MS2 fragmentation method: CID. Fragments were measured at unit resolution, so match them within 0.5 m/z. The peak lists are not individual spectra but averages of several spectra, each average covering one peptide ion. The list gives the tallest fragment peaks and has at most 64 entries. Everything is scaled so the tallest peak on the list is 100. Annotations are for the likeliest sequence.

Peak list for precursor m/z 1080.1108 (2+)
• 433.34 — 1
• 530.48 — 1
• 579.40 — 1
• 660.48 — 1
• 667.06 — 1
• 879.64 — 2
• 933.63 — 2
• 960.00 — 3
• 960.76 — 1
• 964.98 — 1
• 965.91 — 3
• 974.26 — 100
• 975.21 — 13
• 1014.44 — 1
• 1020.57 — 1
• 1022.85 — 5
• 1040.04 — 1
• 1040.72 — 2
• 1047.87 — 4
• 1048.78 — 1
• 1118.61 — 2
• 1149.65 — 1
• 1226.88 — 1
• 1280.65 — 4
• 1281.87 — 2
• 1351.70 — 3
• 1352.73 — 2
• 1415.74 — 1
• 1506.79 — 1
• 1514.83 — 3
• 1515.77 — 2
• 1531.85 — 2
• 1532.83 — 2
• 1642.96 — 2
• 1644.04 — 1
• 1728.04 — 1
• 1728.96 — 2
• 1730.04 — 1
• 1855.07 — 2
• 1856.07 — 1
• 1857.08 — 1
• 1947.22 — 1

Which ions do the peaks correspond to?
933.63 -> b5, 1020.57 -> b6 +S, 1280.65 -> b8 +FI, 1351.70 -> b9 +A, 1514.83 -> b10 +Y, 974.26 -> b11^2 +K[iTRAQ8plex], 1022.85 -> b12^2 +P, 1352.73 -> b9 iso1, 1515.77 -> b10 iso1

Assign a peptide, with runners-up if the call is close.
[iTRAQ8plex]-QVQC[Carbamidomethyl]ISFIAYK[iTRAQ8plex]PP (0.99)

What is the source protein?
Ribulose bisphosphate carboxylase small subunit 2B, chloroplastic (RBCS-2B, P10797), residues 164 to 176 (other genes whose proteins hold it: 3).

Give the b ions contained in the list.
b5, b6, b8, b9, b10, b11 and b12.

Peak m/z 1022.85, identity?
m/z 1022.85, ion b12^2, the first 12 residues (QVQCISFIAYKP), charge 2+.